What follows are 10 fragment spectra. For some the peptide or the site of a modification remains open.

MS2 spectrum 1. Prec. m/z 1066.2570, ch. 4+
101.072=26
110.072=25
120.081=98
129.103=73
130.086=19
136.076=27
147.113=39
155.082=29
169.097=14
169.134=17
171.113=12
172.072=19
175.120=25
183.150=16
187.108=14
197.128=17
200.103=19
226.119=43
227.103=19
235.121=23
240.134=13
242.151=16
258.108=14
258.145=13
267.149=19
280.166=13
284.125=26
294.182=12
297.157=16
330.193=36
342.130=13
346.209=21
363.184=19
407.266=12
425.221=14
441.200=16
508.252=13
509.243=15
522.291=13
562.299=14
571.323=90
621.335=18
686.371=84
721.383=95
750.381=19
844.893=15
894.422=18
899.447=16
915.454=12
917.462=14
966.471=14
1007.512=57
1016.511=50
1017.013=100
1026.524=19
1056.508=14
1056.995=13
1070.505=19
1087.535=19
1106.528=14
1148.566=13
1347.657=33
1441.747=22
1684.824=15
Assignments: y1 +K at 147.113 | y3 +TD at 363.184 | y8^2+ at 425.221 | y11 +LDA at 1148.566 | y14 +PPV at 1441.747 | y14^2+ at 721.383 | y16^2+ +Y(ph)I at 899.447 | y1-18 at 129.103 | y1-17 at 130.086 | y10-18^2+ at 509.243 | a2 at 187.108 | immonium Q at 101.072 | immonium H at 110.072 | immonium Y at 136.076
Suggested sequence: DVQESTSMVPNSPAIPSHIQTENY(ph)IPPVLDASSQAITDK as its M+2 isotope
Match probability: 0.25
Close rivals: DVQES(ph)TSMVPNSPAIPSHIQTENYIPPVLDASSQAITDK as its M+2 isotope (0.05); DVQESTS(ph)MVPNSPAIPSHIQTENYIPPVLDASSQAITDK as its M+2 isotope (0.05); DVQESTSMVPNS(ph)PAIPSHIQTENYIPPVLDASSQAITDK as its M+2 isotope (0.05); other (0.60)
The peaks do not settle the modification site.

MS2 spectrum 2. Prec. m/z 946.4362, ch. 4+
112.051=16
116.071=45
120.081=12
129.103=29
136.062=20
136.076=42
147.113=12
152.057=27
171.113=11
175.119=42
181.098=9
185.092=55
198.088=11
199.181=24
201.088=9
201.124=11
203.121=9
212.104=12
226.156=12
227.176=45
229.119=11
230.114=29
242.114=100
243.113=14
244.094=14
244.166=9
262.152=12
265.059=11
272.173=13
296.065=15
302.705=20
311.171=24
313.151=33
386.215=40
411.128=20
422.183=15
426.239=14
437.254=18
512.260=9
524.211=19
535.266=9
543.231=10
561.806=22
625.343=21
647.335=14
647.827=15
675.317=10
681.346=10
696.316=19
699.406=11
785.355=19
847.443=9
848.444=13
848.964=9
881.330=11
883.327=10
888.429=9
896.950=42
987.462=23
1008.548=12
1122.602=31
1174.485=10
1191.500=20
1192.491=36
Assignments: y1 +R at 175.119 | y4 +PGG at 386.215 | y10^2+ at 543.231 | b2 +KP at 226.156 | y6-98 at 512.260 | y7-98 at 675.317 | y10-98 at 987.462 | b4-98 at 437.254 | b9-98 at 847.443 | immonium Y at 136.076 | b9-98 iso1 at 848.444
Suggested sequence: KPQT(ph)PQGGAGLPGRPVQQAAGGGYGGGATPTNYGS(ph)PGGR as its M+1 isotope
Match probability: 0.55
Close rivals: other (0.45)

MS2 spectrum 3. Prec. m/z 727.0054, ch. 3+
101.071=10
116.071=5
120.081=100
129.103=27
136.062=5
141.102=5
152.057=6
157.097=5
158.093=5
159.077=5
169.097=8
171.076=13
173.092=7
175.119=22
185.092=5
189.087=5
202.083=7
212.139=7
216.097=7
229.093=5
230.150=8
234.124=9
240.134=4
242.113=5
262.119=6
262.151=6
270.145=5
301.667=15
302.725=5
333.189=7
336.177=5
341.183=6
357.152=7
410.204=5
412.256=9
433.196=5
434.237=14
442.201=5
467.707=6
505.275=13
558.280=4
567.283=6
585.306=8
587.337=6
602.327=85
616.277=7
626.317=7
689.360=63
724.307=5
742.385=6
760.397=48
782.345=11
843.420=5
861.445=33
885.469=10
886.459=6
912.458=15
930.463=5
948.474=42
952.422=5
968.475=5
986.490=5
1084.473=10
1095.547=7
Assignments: y1 +R at 175.119 | y2 +S at 262.151 | y3 +A at 333.189 | y4 +T at 434.237 | y5 +A at 505.275 | y6 +P at 602.327 | y6^2+ at 301.667 | y7 +S at 689.360 | y8 +A at 760.397 | y9 +T at 861.445 | y10 +S at 948.474 | y11 +F at 1095.547 | b2 +KT at 230.150 | b7 at 782.345 | b8^2+ +T at 442.201 | b10 +SN at 1084.473 | b11^2+ +F at 616.277 | y1-17 at 158.093 | y6-17 at 585.306 | y7-18^2+ at 336.177 | y8-18 at 742.385 | y10-18 at 930.463 | b2-18 at 212.139 | b4-98 at 412.256 | b8-18^2+ at 433.196 | b9-18 at 952.422 | b10-98 at 986.490 | b11-98^2+ at 567.283 | internal-PA-28 at 141.102 | internal-SP-28 at 157.097 | internal-SA at 159.077 | internal-PA at 169.097 | internal-TS-18 at 171.076 | internal-TA at 173.092 | internal-SP at 185.092 | internal-TS at 189.087 | internal-SN at 202.083 | internal-NT at 216.097 | internal-NF-28 at 234.124 | internal-NF at 262.119 | internal-PAT at 270.145 | internal-PATA at 341.183 | immonium F at 120.081
Suggested sequence: KTS(ph)ISANTSNFSTASPATASR
Match probability: 0.45
Close rivals: KTSIS(ph)ANTSNFSTASPATASR (0.40); KT(ph)SISANTSNFSTASPATASR (0.05)
The peaks do not settle the modification site.

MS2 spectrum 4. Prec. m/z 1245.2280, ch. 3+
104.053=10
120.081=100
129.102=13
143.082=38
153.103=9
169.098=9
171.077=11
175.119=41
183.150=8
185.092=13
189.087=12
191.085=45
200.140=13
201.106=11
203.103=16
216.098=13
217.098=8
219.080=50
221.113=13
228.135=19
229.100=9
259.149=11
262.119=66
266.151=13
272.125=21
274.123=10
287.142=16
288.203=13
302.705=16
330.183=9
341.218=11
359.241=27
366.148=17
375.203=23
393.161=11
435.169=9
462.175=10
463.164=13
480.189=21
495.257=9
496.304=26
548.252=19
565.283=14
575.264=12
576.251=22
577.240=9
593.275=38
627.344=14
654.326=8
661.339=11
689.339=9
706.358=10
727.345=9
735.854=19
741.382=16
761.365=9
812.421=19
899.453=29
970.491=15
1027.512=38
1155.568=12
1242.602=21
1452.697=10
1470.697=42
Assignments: y1 +R at 175.119 | y2 +L at 288.203 | y3 +A at 359.241 | y4 +H at 496.304 | y5 +M at 627.344 | y6 +N at 741.382 | y7 +A at 812.421 | y8 +S at 899.453 | y9 +A at 970.491 | y10 +G at 1027.512 | y11 +Q at 1155.568 | y12 +S at 1242.602 | y14 +PM at 1470.697 | y14^2+ at 735.854 | b2 +SM at 219.080 | b3 +F at 366.148 | b4 +N at 480.189 | b5 +L at 593.275 | b6 +L at 706.358 | y14-18 at 1452.697 | y14-17^2+ at 727.345 | b4-17 at 463.164 | b5-18 at 575.264 | b5-17 at 576.251 | b6-17 at 689.339 | a2 at 191.085 | a5 at 565.283 | internal-ST-18 at 171.077 | internal-ST at 189.087 | internal-NL-28 at 200.140 | internal-PM-28 at 201.106 | internal-SQ at 216.098 | internal-NL at 228.135 | internal-PM at 229.100 | internal-FN at 262.119 | internal-LC(cam) at 274.123 | internal-NLL at 341.218 | internal-FNL at 375.203 | internal-MFN at 393.161 | immonium M at 104.053 | immonium F at 120.081
Suggested sequence: SMFNLLC(cam)VSETAQS(ph)PVTGASTPMSQGASANMHALR as its M+2 isotope
Match probability: 0.45
Close rivals: SMFNLLC(cam)VSETAQSPVTGAST(ph)PMSQGASANMHALR as its M+2 isotope (0.20); SMFNLLC(cam)VSETAQSPVTGAS(ph)TPMSQGASANMHALR as its M+2 isotope (0.10); SMFNLLC(cam)VS(ph)ETAQSPVTGASTPMSQGASANMHALR as its M+2 isotope (0.10); other (0.15)
The peaks do not settle the modification site.

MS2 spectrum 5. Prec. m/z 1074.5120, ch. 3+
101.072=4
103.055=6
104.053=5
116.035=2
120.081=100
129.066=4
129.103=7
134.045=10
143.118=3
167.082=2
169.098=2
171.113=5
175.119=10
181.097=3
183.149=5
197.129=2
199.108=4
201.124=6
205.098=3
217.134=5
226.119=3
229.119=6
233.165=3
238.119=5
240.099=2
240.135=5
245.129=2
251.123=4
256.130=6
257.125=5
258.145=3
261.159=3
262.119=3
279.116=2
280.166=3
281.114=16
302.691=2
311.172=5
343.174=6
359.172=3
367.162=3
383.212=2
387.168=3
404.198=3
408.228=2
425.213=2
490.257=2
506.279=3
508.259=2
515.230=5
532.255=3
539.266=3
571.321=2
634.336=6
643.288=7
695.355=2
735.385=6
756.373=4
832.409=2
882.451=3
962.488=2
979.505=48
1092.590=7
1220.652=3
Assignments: y1 +R at 175.119 | y4 +SLM at 506.279 | y6 +GA at 634.336 | y7 +T at 735.385 | y8 +F at 882.451 | y9 +P at 979.505 | y9^2+ at 490.257 | y10 +L at 1092.590 | y11 +Q at 1220.652 | b2 +MF at 279.116 | y4-17^2+ at 245.129 | y9-17 at 962.488 | b9-18 at 832.409 | a2 at 251.123 | internal-GA at 129.066 | internal-GI-28 at 143.118 | internal-GI at 171.113 | internal-PT-18 at 181.097 | internal-PT at 199.108 | internal-SL at 201.124 | internal-PTG-18 at 238.119 | internal-SGI-18 at 240.135 | internal-PTG at 256.130 | internal-QQ at 257.125 | internal-SGI at 258.145 | internal-PTGM at 387.168 | internal-PTGMQ at 515.230 | internal-PTGMQQ at 643.288 | immonium Q at 101.072 | immonium M at 104.053 | immonium F at 120.081
Suggested sequence: MFSGIGTGVGAMS(ph)PIPTGMQQLPFTGASLMR as its M+1 isotope
Match probability: 0.45
Close rivals: MFS(ph)GIGTGVGAMSPIPTGMQQLPFTGASLMR as its M+1 isotope (0.25); MFSGIGTGVGAMSPIPT(ph)GMQQLPFTGASLMR as its M+1 isotope (0.10); MFSGIGT(ph)GVGAMSPIPTGMQQLPFTGASLMR as its M+1 isotope (0.10)
The peaks do not settle the modification site.

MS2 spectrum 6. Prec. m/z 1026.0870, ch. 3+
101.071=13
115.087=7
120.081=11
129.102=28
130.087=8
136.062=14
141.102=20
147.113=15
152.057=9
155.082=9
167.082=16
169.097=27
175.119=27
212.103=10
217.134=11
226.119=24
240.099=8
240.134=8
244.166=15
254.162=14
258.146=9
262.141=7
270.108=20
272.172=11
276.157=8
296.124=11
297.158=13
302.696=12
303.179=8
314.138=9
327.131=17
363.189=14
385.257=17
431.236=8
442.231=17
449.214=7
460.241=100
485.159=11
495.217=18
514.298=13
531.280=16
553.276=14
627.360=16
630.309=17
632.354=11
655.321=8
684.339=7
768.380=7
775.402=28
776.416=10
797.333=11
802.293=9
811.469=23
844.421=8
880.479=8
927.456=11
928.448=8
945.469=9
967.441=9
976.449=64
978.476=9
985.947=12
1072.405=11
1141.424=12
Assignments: y1 +K at 147.113 | y2 +E at 276.157 | y3 +S at 363.189 | y4 +P at 460.241 | y5 +A at 531.280 | y7 +PF at 775.402 | y1-18 at 129.102 | y1-17 at 130.087 | y2-18 at 258.146 | y4-18 at 442.231 | y8-98 at 844.421 | y9-98 at 945.469 | b8-98 at 802.293 | internal-GPG at 212.103 | internal-PAG at 226.119 | internal-APA at 240.134 | internal-PGD at 270.108 | internal-PSE-18 at 296.124 | internal-QAP at 297.158 | internal-PSE at 314.138 | internal-GPGD at 327.131 | immonium Q at 101.071 | immonium F at 120.081
Suggested sequence: EGSNDSET(ph)PTQQAPAGPGDITS(ph)PFAPSEK as its M+1 isotope
Match probability: 0.50
Close rivals: EGS(ph)NDSETPTQQAPAGPGDITS(ph)PFAPSEK as its M+1 isotope (0.15); EGSNDS(ph)ETPTQQAPAGPGDITS(ph)PFAPSEK as its M+1 isotope (0.15); EGSNDSETPT(ph)QQAPAGPGDITS(ph)PFAPSEK as its M+1 isotope (0.05); other (0.15)
The peaks do not settle the modification site.

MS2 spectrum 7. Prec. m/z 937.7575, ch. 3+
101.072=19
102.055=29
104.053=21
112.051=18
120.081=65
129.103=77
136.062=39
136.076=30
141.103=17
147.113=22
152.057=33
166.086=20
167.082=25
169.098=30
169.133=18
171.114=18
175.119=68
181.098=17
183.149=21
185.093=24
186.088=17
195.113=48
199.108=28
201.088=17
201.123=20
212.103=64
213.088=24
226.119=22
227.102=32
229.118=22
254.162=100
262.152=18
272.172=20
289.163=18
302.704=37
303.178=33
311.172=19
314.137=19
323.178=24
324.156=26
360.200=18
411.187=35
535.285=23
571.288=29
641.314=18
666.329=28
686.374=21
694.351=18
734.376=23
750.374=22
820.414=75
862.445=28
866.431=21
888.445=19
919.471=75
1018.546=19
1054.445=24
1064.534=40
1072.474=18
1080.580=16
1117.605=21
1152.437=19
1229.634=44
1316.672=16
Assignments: y1 +R at 175.119 | y5 at 535.285 | y6 +M at 666.329 | y8 +PV at 862.445 | y9 +G at 919.471 | y10 +V at 1018.546 | y12 +PN at 1229.634 | y13 +S at 1316.672 | y16^2+ +PPE at 820.414 | b2 +RP at 254.162 | b21^2+ at 1072.474 | b11-18 at 1152.437 | internal-PNV at 311.172 | internal-PES at 314.137 | internal-PPE at 324.156 | internal-PPES at 411.187 | immonium Q at 101.072 | immonium E at 102.055 | immonium M at 104.053
Suggested sequence: RPSGGS(ph)MMGQTPPESPNVGPVMGTTTR as its M+2 isotope
Match probability: 0.50
Close rivals: RPS(ph)GGSMMGQTPPESPNVGPVMGTTTR as its M+2 isotope (0.30); RPSGGSMMGQT(ph)PPESPNVGPVMGTTTR as its M+2 isotope (0.05)
The peaks do not settle the modification site.

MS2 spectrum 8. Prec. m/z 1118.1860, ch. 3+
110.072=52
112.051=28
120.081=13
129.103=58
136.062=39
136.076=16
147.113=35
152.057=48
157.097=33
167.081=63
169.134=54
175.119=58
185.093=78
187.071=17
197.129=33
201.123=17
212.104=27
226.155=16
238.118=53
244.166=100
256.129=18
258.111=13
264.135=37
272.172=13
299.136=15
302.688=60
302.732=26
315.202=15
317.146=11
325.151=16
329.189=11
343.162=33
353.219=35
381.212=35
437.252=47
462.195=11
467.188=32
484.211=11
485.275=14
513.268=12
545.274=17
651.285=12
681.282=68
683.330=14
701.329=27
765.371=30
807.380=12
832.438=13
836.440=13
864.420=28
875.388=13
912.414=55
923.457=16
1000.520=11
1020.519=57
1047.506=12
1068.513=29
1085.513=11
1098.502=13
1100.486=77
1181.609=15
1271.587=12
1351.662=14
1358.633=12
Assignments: y1 +K at 147.113 | y2 +P at 244.166 | y8 at 832.438 | y10 +ST at 1020.519 | b2 +LS at 201.123 | b9 at 875.388 | y1-18 at 129.103 | y2-18 at 226.155
Suggested sequence: LSSAAGEMQPNGSGAPSPVPSAS(ph)GLSTPTSTTTPK as its M+2 isotope
Match probability: 0.10
Close rivals: LSSAAGEMQPNGSGAPS(ph)PVPSASGLSTPTSTTTPK as its M+2 isotope (0.10); LSSAAGEMQPNGSGAPSPVPSASGLSTPTST(ph)TTPK as its M+2 isotope (0.05); LSSAAGEMQPNGSGAPSPVPS(ph)ASGLSTPTSTTTPK as its M+2 isotope (0.05); other (0.70)
The peaks do not settle the modification site.

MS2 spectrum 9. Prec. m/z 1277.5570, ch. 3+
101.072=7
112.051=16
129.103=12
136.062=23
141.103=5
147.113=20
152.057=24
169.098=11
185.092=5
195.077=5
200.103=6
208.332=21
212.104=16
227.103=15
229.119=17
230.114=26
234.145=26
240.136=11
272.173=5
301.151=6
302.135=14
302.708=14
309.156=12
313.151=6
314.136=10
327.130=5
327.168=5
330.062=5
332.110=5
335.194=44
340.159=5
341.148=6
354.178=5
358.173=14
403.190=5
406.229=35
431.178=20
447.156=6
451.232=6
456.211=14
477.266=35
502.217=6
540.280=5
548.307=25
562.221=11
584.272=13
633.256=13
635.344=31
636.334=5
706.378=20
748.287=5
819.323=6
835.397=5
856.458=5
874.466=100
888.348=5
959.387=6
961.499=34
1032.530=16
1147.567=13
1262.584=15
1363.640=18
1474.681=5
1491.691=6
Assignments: y1 +K at 147.113 | y2 +S at 234.145 | y3 +T at 335.194 | y4 +A at 406.229 | y5 +A at 477.266 | y6 +A at 548.307 | y7 +S at 635.344 | y8 +A at 706.378 | y10 +PA at 874.466 | y11 +S at 961.499 | y12 +A at 1032.530 | y13 +D at 1147.567 | y14 +D at 1262.584 | y15 +T at 1363.640 | y16 +Q at 1491.691 | b3 +SDV at 302.135 | b4 +E at 431.178 | b5 +M at 562.221 | b6 +A at 633.256 | b7 +D at 748.287 | b8 +A at 819.323 | y1-18 at 129.103 | y10-18 at 856.458 | y16-17 at 1474.681 | b9-18 at 888.348 | b10-18 at 959.387 | internal-PA-28 at 141.103 | internal-PA at 169.098 | internal-SP at 185.092 | internal-AQ at 200.103 | internal-QT-18 at 212.104 | internal-PE at 227.103 | internal-VE at 229.119 | internal-QT at 230.114 | internal-PAA at 240.136 | internal-AQT at 301.151 | internal-PES at 314.136 | internal-ASPA at 327.168 | internal-TDD at 332.110 | internal-QTQ at 358.173 | internal-EMAD at 447.156 | internal-PESAA at 456.211 | internal-PESAAQ at 584.272 | immonium Q at 101.072
Suggested sequence: SDVEMADASAAQT(ph)PAPESAAQTQQTDDASPAASAAATSK as its M+2 isotope
Match probability: 0.80
Close rivals: SDVEMADAS(ph)AAQTPAPESAAQTQQTDDASPAASAAATSK as its M+2 isotope (0.10)
The peaks do not settle the modification site.

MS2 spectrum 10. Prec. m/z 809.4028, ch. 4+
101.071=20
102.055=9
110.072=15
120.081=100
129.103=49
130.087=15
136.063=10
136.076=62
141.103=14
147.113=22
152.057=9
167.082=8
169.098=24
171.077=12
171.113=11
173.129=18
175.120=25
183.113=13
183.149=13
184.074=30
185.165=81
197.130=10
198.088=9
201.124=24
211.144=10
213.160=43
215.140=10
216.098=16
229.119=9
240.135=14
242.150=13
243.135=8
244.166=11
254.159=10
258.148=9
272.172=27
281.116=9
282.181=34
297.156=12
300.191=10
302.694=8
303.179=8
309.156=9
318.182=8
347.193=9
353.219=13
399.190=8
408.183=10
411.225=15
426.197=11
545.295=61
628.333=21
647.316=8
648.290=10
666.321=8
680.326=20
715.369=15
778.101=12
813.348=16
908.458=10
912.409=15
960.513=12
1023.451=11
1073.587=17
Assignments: y1 +K at 147.113 | y3 +AE at 347.193 | y5 +PT at 545.295 | y7 +ST(ph) at 813.348 | y8 +V at 912.409 | b2 +VL at 213.160 | b3 +S at 300.191 | y1-18 at 129.103 | y1-17 at 130.087 | y2-18 at 258.148 | y6-98 at 628.333 | y7-98 at 715.369 | b3-18 at 282.181 | b4-18 at 353.219 | a2 at 185.165 | internal-AP-28 at 141.103 | internal-AP at 169.098 | internal-LS-28 at 173.129 | internal-LS-18 at 183.113 | internal-LS at 201.124 | internal-LE-28 at 215.140 | internal-APA at 240.135 | internal-LQ at 242.150 | internal-LE at 243.135 | internal-PTAE at 399.190 | internal-PALE at 411.225 | immonium Q at 101.071 | immonium E at 102.055 | immonium F at 120.081 | immonium Y at 136.076
Suggested sequence: VLSAPALETGPDKFFAAYGGSLQVST(ph)PTAEK as its M+2 isotope
Match probability: 0.85
Close rivals: other (0.15)

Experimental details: Organism of origin: Neurospora crassa. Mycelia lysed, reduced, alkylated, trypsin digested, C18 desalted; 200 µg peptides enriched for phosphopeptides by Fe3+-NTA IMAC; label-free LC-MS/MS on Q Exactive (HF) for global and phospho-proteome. Proteolysis: trypsin.